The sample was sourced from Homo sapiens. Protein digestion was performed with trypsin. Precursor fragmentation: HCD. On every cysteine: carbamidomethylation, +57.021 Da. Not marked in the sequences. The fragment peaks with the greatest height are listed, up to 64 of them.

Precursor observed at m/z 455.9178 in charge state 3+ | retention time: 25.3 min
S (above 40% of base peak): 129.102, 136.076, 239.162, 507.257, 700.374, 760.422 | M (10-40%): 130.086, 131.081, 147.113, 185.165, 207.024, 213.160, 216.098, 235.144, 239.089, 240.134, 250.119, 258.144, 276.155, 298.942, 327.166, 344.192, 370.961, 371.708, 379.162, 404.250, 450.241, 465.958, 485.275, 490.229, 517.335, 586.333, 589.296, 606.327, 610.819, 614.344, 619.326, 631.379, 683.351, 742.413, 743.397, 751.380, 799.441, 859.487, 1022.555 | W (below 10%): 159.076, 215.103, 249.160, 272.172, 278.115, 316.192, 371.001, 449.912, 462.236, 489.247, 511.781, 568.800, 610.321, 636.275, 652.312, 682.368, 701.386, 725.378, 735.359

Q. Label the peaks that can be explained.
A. 147.11 = y1, 276.16 = y2, 404.25 = y3, 517.34 = y4, 631.38 = y5, 316.19 = y5++, 760.42 = y6, 859.49 = y7, 1022.56 = y8, 511.78 = y8++, 568.80 = y9++, 619.33 = y10++, 344.19 = b3, 507.26 = b4, 606.33 = b5, 735.36 = b6, 610.32 = b10++, 129.10 = y1-H2O, 130.09 = y1-NH3, 258.14 = y2-H2O, 614.34 = y5-NH3, 742.41 = y6-H2O, 743.40 = y6-NH3, 371.71 = y6-H2O++, 610.82 = y10-NH3++, 327.17 = b3-NH3, 489.25 = b4-H2O, 490.23 = b4-NH3, 589.30 = b5-NH3, 449.91 = precursor-H2O+++, 450.24 = precursor-NH3+++, 216.10 = internal TN, 250.12 = internal NY-CO, 278.12 = internal NY, 379.16 = internal TNY, 485.28 = internal ENLK, 136.08 = Y immonium

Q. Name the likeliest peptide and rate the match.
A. KTNYVENLKEK
Conf.: confident

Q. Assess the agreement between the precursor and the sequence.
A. The calculated m/z comes out at 455.9173, for an error of +1.2 ppm.